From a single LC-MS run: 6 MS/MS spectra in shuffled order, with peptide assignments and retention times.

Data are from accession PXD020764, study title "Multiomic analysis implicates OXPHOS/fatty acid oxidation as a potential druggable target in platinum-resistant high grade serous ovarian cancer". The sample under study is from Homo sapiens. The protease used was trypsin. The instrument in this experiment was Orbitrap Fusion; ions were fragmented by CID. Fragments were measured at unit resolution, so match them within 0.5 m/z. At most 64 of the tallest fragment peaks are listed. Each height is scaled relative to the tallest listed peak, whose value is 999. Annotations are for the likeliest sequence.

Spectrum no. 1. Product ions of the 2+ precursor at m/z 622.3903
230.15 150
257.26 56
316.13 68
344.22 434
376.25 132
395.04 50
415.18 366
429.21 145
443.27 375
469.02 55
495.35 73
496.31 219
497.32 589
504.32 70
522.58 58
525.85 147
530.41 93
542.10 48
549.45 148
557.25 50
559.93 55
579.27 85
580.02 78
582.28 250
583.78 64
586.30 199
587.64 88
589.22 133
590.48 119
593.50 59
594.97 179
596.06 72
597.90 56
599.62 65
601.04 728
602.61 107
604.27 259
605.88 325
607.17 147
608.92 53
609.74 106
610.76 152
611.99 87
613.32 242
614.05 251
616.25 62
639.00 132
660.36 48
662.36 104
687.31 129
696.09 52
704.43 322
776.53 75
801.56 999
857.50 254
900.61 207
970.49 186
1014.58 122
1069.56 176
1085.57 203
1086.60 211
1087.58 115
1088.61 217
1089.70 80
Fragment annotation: 557.25 y4 | 704.43 y5 +F | 801.56 y6 +P | 900.61 y7 +V | 344.22 b1 +[+229.1629]-N | 443.27 b2 +V | 687.31 b4 +PF | 857.50 b5 +K[+42.0106] | 429.21 b5^2+ | 970.49 b6 +I | 1069.56 b7 +V | 257.26 y2-NH3 | 316.13 a1 | 415.18 a2 | 613.32 parent-H2O^2+
Best candidate: [+229.1629]-NVPFK[+42.0106]IVR - 0.99
Recorded at 74.1 min

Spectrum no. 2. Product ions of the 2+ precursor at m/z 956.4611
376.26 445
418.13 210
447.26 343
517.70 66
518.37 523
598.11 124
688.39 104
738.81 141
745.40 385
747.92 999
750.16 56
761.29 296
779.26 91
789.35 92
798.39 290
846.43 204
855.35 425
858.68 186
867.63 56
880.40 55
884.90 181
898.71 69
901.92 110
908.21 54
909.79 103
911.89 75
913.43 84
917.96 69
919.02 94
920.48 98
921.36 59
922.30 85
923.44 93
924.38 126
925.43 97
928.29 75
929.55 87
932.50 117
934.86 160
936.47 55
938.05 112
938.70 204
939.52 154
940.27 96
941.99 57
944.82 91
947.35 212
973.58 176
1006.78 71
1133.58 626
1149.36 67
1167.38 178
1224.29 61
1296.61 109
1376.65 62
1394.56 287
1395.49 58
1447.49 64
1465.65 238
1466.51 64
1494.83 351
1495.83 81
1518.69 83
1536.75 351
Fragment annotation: 376.26 y1 +K[+229.1629] | 447.26 y2 +A | 518.37 y3 +A | 688.39 y4 +K[+42.0106] | 745.40 y5 +G | 858.68 y6 +L | 973.58 y7 +D | 1133.58 y8 +C[+57.0215] | 1296.61 y9 +Y | 1494.83 y11 +PT | 747.92 y11^2+ | 798.39 y12^2+ +T | 855.35 y13^2+ +N | 418.13 b3 +[+42.0106]-C[+57.0215]NT | 779.26 b6 +PTY | 1167.38 b9 +C[+57.0215]DL | 1394.56 b11 +GK[+42.0106] | 1465.65 b12 +A | 1536.75 b13 +A | 846.43 y13-H2O^2+ | 761.29 b6-H2O | 922.30 b7-NH3 | 1149.36 b9-H2O | 1376.65 b11-H2O | 1447.49 b12-H2O | 1518.69 b13-H2O | 947.35 parent-H2O^2+ | 1395.49 b11 isotope | 1466.51 b12 isotope | 1495.83 y11 isotope
Best candidate: [+42.0106]-C[+57.0215]NTPTYC[+57.0215]DLGK[+42.0106]AAK[+229.1629] - 0.99
Recorded at 56.2 min

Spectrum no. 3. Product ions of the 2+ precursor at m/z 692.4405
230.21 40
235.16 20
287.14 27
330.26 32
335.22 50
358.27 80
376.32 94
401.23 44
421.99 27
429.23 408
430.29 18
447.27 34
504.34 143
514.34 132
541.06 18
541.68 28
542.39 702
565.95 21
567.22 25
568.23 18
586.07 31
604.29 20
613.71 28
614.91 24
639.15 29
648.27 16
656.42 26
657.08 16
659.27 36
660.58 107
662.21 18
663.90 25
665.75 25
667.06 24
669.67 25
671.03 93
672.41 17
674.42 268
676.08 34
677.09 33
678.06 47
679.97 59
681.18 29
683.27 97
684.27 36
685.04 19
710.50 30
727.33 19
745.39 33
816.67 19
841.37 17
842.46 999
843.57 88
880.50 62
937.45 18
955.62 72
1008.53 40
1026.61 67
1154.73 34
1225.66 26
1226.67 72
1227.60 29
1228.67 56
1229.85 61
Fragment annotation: 376.32 y1 +K[+229.1629] | 447.27 y2 +A | 504.34 y3 +G | 674.42 y4 +K[+42.0106] | 745.39 y5 +A | 842.46 y6 +P | 955.62 y7 +I | 1026.61 y8 +A | 287.14 b1 +[+229.1629]-G | 429.23 b3 +AA | 542.39 b4 +I | 710.50 b6 +PA | 880.50 b7 +K[+42.0106] | 656.42 y4-H2O | 330.26 a2 | 401.23 a3 | 514.34 a4 | 358.27 b2 or y1-H2O | 683.27 parent-H2O^2+ | 843.57 y6 isotope
Best candidate: [+229.1629]-GAAIPAK[+42.0106]GAK[+229.1629] - 0.99
Recorded at 35.1 min

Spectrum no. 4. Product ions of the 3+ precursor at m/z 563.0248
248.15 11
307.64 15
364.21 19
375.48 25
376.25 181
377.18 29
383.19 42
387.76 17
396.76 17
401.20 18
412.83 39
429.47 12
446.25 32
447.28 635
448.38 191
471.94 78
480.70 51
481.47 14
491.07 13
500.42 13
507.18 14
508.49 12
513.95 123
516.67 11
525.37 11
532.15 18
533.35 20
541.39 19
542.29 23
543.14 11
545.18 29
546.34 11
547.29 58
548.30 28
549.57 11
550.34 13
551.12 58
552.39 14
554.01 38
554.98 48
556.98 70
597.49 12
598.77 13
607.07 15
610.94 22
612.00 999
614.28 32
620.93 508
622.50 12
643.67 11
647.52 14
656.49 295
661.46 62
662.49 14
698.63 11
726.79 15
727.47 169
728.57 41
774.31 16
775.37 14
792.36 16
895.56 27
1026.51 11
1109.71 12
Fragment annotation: 376.25 y1 +K[+229.1629] | 447.28 y2 +A | 661.46 y4 +TI | 480.70 y7^2+ +PAM | 614.28 b3 +[+229.1629]-TLK[+42.0106] | 727.47 b4 +I | 412.83 b5^2+ +P | 895.56 b6 +A | 513.95 b7^2+ +M | 620.93 b9^2+ +TI | 656.49 b10^2+ +A | 542.29 y3-H2O | 471.94 y7-H2O^2+ | 612.00 b9-H2O^2+ | 556.98 parent-H2O^3+ | 377.18 y1 isotope | 543.14 y3-H2O isotope | 662.49 y4 isotope | 728.57 b4 isotope
Best candidate: [+229.1629]-TLK[+42.0106]IPAMTIAK[+229.1629] - 0.99
Recorded at 100.5 min

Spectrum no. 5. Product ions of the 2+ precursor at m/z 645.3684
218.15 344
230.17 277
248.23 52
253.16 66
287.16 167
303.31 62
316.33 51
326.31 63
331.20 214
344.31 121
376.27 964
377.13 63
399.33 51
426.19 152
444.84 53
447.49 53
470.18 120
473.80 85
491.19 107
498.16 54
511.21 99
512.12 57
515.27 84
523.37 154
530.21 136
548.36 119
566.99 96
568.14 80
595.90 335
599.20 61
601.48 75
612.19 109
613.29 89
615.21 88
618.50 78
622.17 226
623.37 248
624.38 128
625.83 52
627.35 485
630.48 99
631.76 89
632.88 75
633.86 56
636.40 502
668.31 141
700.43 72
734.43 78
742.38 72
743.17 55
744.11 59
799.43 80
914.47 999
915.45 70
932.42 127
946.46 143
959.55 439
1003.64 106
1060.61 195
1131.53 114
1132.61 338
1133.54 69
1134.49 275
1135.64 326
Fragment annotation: 376.27 y1 +K[+229.1629] | 491.19 y2 +D | 622.17 y3 +M | 946.46 y6 +PGK[+42.0106] | 473.80 y6^2+ | 1003.64 y7 +G | 287.16 b1 +[+229.1629]-G | 344.31 b2 +G | 498.16 b4 +PG | 668.31 b5 +K[+42.0106] | 799.43 b6 +M | 914.47 b7 +D | 316.33 a2 | 636.40 parent-H2O^2+ | 377.13 y1 isotope | 915.45 b7 isotope
Best candidate: [+229.1629]-GGPGK[+42.0106]MDK[+229.1629] - 0.99
Recorded at 20.4 min

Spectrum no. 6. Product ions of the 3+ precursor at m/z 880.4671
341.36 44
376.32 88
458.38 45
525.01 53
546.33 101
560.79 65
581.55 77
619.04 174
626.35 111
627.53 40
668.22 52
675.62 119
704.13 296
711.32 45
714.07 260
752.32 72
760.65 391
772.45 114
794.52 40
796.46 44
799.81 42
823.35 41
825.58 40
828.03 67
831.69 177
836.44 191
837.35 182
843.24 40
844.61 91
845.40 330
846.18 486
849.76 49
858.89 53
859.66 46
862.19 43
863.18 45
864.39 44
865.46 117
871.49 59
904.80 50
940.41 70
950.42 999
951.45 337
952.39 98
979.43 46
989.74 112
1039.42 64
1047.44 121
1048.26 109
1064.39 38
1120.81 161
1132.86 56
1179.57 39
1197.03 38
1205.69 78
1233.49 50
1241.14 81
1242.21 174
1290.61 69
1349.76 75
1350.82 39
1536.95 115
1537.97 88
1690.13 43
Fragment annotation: 668.22 y6 | 796.46 y7 +Q | 950.42 y9 +PG | 1120.81 y10 +K[+42.0106] | 560.79 y10^2+ | 1290.61 y12 +GL | 458.38 b2 +[+229.1629]-VE | 626.35 b4 +PA | 794.52 b6 +PA | 865.46 b7 +A | 979.43 b8 +N | 1179.57 b10 +SL | 619.04 b11^2+ +G | 1349.76 b12 +L | 675.62 b12^2+ | 704.13 b13^2+ +G | 760.65 b14^2+ +L | 1690.13 b15 +K[+42.0106] | 845.40 b15^2+ | 836.44 b15-H2O^2+ or y8-NH3 | 627.53 b4 isotope | 951.45 y9 isotope | 1350.82 b12 isotope
Best candidate: [+229.1629]-VEPAPAANSLGLGLK[+42.0106]PGQSMMGSR - 0.99
Recorded at 97.3 min